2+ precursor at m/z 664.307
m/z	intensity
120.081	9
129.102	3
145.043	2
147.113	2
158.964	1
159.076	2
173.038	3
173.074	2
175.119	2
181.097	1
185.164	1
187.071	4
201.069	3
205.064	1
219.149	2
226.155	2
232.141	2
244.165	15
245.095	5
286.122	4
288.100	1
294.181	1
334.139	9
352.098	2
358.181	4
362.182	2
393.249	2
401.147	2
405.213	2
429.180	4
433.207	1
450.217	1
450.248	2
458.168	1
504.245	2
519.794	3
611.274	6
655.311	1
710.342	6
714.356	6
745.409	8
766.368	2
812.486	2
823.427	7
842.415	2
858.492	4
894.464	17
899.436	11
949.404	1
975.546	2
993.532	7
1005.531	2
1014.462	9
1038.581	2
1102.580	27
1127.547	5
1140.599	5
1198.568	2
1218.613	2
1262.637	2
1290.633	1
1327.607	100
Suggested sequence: unassigned

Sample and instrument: The sample under study is from Nitrososphaera viennensis EN76. The sample was digested using trypsin. Which instrument? Q Exactive HF. The peak lists were processed by MaxQuant, which moves fragments of known charge to their 1+ m/z.